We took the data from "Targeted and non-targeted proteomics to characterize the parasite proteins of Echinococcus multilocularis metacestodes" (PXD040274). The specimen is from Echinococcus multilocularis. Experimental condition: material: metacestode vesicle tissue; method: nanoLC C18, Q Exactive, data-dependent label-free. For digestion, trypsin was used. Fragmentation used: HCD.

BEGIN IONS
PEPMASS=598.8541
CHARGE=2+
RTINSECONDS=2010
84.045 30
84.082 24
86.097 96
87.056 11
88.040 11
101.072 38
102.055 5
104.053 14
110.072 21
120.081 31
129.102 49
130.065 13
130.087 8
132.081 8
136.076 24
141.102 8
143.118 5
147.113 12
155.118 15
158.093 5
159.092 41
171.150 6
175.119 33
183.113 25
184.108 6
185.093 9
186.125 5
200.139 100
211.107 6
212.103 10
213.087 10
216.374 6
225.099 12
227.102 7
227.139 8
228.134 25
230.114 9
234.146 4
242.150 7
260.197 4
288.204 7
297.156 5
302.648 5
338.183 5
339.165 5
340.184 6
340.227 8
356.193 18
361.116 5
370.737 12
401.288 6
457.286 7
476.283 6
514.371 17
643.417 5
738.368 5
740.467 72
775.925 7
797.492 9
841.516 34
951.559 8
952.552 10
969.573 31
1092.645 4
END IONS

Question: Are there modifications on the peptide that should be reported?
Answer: No, none to report.

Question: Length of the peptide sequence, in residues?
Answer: It has 10 residues.

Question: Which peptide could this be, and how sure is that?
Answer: NLQTPELLIR 99%

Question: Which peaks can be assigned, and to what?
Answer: 200.139 a2; 86.097 imm L/I; 740.467 y6; 101.072 imm Q; 841.516 y7; 175.119 y1; 969.573 y8; 84.045 imm E-18; 228.134 b2; 356.193 b3; 514.371 y4; 370.737 y6^2; 87.056 a1; 212.103 internal-QT-18; 952.552 y8-17; 230.114 internal-QT; 951.559 y8-18; 227.102 internal-PE; 288.204 y2; 242.150 internal-LQ; 476.283 y8-18^2; 401.288 y3; 211.107 b2-17; 340.184 internal-PEL; 643.417 y5; 339.165 b3-17; 158.093 y1-17; 102.055 imm E; 338.183 b3-18

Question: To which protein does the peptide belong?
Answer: SPRY domain containing protein (EmuJ_000446700, A0A068XYB7), residues 231 to 240.

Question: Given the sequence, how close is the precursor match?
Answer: Calculation gives m/z 598.8535, hence an error of +1.0 ppm.

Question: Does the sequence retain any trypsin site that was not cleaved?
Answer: Count: 0.

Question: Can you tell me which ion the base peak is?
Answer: The identity of the m/z 200.139 peak is a2: the first 2 residues (NL), charge 1+, minus CO.